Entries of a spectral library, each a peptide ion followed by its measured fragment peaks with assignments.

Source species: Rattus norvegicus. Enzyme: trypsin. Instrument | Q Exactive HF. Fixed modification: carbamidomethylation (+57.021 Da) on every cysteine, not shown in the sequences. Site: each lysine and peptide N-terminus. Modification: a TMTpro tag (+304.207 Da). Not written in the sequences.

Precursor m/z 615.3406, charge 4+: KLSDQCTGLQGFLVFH
[
(110.071 30) "imm(H)"
(120.081 33) "imm(F)"
(143.118 9)
(156.077 65) "y1"
(230.170 8)
(279.134 13)
(285.135 10) "y2-H2O"
(303.145 38) "y2"
(305.214 9) "intact tag"
(318.181 17) "internal-GFL"
(333.156 9) "internal-QGF"
(402.213 10) "y3"
(417.248 9) "internal-GFLV"
(451.320 11)
(576.865 8)
(696.391 11)
(697.392 16)
(719.386 12) "y6"
(737.516 36) "b1"
(830.419 9) "y7-NH3"
(850.600 32) "b2"
(892.524 14)
(896.537 8)
(937.632 27) "b3"
(1020.581 9)
(1051.548 10)
(1052.659 100) "b4"
(1054.560 10)
(1065.644 23)
(1069.576 88)
(1069.687 26)
(1072.585 57)
(1098.573 12)
(1180.717 47) "b5"
(1229.706 54)
(1249.739 22)
(1312.754 18) "a6"
(1340.747 15) "b6"
(1441.797 12) "b7"
(1498.816 27) "b8"
]
Probability: 99%

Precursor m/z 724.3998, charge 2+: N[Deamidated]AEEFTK
[
(110.071 8)
(230.170 17)
(232.177 6)
(233.180 10)
(288.203 4)
(305.214 16) "intact tag"
(323.225 13)
(348.257 4)
(388.288 5)
(420.241 48) "b1"
(451.320 28) "y1"
(491.278 9) "b2"
(552.368 10) "y2"
(577.326 5)
(620.321 6) "b3"
(634.337 8)
(666.376 6)
(699.436 11) "y3"
(705.375 7)
(749.364 10) "b4"
(828.478 7) "y4"
(868.427 7)
(896.431 9) "b5"
(957.522 5) "y5"
(997.478 6) "b6"
(1028.558 36) "y6"
(1063.500 4)
(1143.585 10)
(1209.635 16)
(1215.618 5)
(1226.713 6)
(1269.636 9)
(1272.648 8)
(1286.652 76)
(1290.665 58)
(1343.744 6)
(1382.834 8)
(1447.787 100) "precursor"
(1503.878 4)
(2012.111 11)
]
Probability: 99%

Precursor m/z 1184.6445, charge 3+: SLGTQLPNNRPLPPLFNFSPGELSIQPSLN
[
(167.081 15) "internal-SP-H2O"
(173.128 12)
(185.092 17) "internal-SP"
(246.145 19) "y2"
(280.165 21) "internal-PSL-H2O"
(284.124 19) "internal-PGE"
(298.176 15) "internal-PSL"
(392.246 13) "b1"
(397.208 12) "internal-PGEL"
(413.203 14) "y4-NH3"
(430.229 88) "y4"
(466.229 10)
(484.240 10) "internal-PGELS"
(540.278 20) "y5-H2O"
(558.288 13) "y5"
(663.399 10) "b4"
(725.383 16)
(791.458 34) "b5"
(904.542 47) "b6"
(1385.781 16) "b10"
(1567.924 43) "a12"
(1595.918 84) "b12"
(1875.113 14) "a15"
(1903.108 36) "b15"
(2050.177 33) "b16"
(2164.219 63) "b17"
(2283.292 23) "a18"
(2311.287 52) "b18"
(2353.314 10)
(2370.326 26) "a19"
(2380.303 32) "b19-H2O"
(2398.320 100) "b19"
(2653.442 11) "a22"
(2664.417 10) "b22-NH3"
(2681.437 41) "b22"
(2794.521 20) "b23"
(2863.539 27) "b24-H2O"
(2881.553 26) "b24"
(2976.628 10) "b25-H2O"
(3122.696 12) "b26"
]
Probability: 99%